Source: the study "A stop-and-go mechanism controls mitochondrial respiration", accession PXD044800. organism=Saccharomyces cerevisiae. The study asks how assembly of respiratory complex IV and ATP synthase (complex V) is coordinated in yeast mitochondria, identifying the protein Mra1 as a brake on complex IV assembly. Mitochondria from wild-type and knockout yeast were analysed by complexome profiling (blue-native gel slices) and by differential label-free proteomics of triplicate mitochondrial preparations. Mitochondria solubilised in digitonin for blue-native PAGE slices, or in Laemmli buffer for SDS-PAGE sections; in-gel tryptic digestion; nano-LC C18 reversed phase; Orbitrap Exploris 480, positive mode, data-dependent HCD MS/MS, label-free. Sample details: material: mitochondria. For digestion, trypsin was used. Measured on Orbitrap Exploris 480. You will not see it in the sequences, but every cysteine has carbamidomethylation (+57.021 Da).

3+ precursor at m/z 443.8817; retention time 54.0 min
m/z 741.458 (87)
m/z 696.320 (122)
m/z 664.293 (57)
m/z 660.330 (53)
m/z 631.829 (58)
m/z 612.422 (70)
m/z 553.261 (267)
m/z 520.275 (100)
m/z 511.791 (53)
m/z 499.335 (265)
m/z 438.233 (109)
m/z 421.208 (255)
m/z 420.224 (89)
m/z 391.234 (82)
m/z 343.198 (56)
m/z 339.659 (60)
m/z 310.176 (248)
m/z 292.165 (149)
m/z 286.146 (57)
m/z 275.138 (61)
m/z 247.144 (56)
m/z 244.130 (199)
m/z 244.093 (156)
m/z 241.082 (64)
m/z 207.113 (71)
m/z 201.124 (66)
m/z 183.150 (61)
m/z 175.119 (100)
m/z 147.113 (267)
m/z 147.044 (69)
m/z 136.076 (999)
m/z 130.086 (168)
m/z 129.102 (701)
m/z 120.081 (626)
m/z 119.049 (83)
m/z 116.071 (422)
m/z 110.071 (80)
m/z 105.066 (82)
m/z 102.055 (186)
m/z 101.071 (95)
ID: YKVENE(me)DQYK - 85%
Theoretical neutral mass: 1328.6248 Da; Explained intensity: 60%; Bonds covered: 8 of 9; Protein: Cytochrome c oxidase subunit 6, mitochondrial (COX6, P00427); Order not shown by the fragments: Y1-K2
Assigned peaks: y_1 +K (147.11) | y_2 +Y (310.18) | y_3 +Q (438.23) | y_4 +D (553.26) | y_5 +E(me) (696.32) | b_2 +YK (292.17) | b_3 +V (391.23) | b_4 +E (520.28) | y_1-H2O (129.10) | y_1-NH3 (130.09) | y_3-H2O (420.22) | y_3-NH3 (421.21) | y_5-H2O++ (339.66) | b_2-NH3 (275.14) | int(EN) (244.09) | Q immonium (101.07) | E immonium (102.06) | Y immonium (136.08)